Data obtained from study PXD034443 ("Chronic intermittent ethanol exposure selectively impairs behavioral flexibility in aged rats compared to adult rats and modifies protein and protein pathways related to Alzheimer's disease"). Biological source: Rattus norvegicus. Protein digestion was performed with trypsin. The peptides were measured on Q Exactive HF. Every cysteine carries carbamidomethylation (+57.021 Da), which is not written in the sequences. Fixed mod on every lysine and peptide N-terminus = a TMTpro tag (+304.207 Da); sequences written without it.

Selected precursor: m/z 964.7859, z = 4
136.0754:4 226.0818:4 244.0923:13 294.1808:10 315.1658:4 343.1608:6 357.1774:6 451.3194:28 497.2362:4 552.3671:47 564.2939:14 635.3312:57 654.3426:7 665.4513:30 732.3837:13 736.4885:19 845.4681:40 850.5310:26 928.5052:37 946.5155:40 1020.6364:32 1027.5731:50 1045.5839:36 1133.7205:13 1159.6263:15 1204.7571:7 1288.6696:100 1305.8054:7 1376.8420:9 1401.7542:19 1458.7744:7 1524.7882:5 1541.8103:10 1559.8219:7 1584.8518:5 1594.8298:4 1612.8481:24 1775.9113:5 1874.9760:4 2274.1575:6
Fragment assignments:
- y1, 451.3194
- y2, 552.3671
- y3, 665.4513
- y4, 736.4885
- y5, 850.5310
- y7, 1020.6364
- y8, 1133.7205
- y9, 1204.7571
- y10, 1305.8054
- y11, 1376.8420
- b3, 564.2939
- b4, 635.3312
- b5, 732.3837
- b6, 845.4681
- b7, 946.5155
- b8, 1045.5839
- b9, 1159.6263
- b10, 1288.6696
- b11, 1401.7542
- b12, 1458.7744
- b13, 1559.8219
- b7-H2O, 928.5052
- b8-H2O, 1027.5731
- b13-H2O, 1541.8103
- b14-H2O, 1612.8481
- b15-H2O, 1775.9113
- b16-H2O, 1874.9760
- internal NE-H2O, 226.0818
- internal NE, 244.0923
- internal TVN, 315.1658
- internal VNE, 343.1608
- internal NEL, 357.1774
- internal PLTVNE, 654.3426
- Y immonium, 136.0754
Possible peptides:
1) SGDAPLTVNELGTAYVSATTGAVATALGLNALTK [confident]
Modified residues: only the fixed ones
Chemical formula: C157[13C]14H285N39[15N]4O56
Monoisotopic mass: 3855.1126 Da
Error: +0.5 ppm
Matched intensity: 96%
Bond coverage: 21 of 33
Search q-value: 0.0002
Protein: Sideroflexin-1 (Sfxn1, Q63965)
Order taken from the database: S1-D3, A14-V23, G28-L29